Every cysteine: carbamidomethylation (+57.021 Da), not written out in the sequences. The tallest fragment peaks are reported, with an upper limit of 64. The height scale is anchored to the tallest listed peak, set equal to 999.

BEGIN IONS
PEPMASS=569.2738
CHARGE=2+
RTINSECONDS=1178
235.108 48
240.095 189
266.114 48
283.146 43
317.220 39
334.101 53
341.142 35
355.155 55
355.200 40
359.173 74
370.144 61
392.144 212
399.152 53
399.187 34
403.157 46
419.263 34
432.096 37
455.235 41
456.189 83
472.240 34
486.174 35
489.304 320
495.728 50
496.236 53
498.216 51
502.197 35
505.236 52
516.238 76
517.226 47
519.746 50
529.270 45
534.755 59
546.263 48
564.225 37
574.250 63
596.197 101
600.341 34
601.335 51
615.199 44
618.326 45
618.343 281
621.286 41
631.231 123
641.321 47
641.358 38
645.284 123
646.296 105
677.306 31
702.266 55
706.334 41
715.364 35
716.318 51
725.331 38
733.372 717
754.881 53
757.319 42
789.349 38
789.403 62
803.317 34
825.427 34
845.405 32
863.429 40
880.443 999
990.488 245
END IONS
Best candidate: EQFDEATVAK (almost certain, 99%)
PTMs: none; Chemical formula: C49H76N12O19; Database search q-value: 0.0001; Organism: Caulobacter vibrioides
Peak annotations:
b2-H2O+: 240.095
y3+: 317.220
internal FDE: 392.144
y5+: 489.304
y9-NH3++: 496.236
b4-H2O+: 502.197
y6-H2O+: 600.341
y6+: 618.343
b5-H2O+: 631.231
b6-H2O+: 702.266
y7-H2O+: 715.364
y7+: 733.372
b7-H2O+: 803.317
y8+: 880.443
y9-H2O+: 990.488

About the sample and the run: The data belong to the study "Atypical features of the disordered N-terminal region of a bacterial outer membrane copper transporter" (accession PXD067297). Sampled organism(s): Caulobacter vibrioides NA1000. enzyme=trypsin. The peptides were measured on timsTOF Pro.